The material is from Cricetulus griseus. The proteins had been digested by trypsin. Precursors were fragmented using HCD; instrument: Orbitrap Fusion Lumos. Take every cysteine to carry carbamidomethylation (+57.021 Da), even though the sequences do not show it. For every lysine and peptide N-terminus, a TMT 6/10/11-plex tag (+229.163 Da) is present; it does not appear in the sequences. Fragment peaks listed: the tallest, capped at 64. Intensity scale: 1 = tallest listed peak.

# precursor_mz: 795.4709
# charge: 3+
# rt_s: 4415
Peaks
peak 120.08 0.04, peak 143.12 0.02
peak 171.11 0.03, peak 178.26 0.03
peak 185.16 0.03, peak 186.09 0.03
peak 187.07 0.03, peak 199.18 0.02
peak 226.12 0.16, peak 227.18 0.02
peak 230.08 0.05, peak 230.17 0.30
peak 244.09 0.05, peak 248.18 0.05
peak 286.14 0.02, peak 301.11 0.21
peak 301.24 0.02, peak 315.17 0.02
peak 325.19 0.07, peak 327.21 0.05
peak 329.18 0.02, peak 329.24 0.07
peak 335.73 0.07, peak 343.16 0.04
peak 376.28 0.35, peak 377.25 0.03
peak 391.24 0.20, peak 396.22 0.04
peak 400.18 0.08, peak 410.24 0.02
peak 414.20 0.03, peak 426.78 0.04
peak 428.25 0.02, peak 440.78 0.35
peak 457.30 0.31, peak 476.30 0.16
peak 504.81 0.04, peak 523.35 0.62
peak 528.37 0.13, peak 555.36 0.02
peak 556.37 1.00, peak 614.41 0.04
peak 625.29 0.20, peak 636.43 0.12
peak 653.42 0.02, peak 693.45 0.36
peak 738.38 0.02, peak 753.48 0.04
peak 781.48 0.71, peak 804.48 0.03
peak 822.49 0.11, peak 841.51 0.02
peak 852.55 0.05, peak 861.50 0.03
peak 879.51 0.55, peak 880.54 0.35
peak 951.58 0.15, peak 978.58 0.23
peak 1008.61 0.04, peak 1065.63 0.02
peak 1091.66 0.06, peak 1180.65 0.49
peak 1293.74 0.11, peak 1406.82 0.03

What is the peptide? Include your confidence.
VQVPQVAGGDLLVGEGIFK 99%

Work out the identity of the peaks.
y1+ 376.28
y2+ 523.35
y3+ 636.43
y4+ 693.45
y5+ 822.49
y6+ 879.51
y7+ 978.58
y8+ 1091.66
b1+ 329.24
b2+ 457.30
b3+ 556.37
b4+ 653.42
b5+ 781.48
b6+ 880.54
b7+ 951.58
b8+ 1008.61
b9+ 1065.63
b10+ 1180.65
b11+ 1293.74
b12+ 1406.82
y5-H2O+ 804.48
y6-H2O+ 861.50
a1+ 301.24
a3+ 528.37
a5+ 753.48
a6+ 852.55
int. VA-CO 143.12
int. VA 171.11
int. AGG 186.09
int. GE 187.07
int. LL-CO 199.18
int. PQ 226.12
int. LL 227.18
int. GGD 230.08
int. GEG 244.09
int. GDL 286.14
int. AGGD 301.11
int. QVP 325.19
int. GGDL 343.16
int. PQVA 396.22
imm(F) 120.08
whole tag 230.17

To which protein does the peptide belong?
Periaxin (Prx, A0A9J7GGT5), residues 1127 to 1145 (other genes whose proteins hold it: 1).

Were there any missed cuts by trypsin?
No, none.

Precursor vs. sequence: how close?
Error +1.2 ppm vs. calculated m/z 795.4700.

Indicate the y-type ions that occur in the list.
y1, y2, y3, y4, y5, y6, y7 and y8.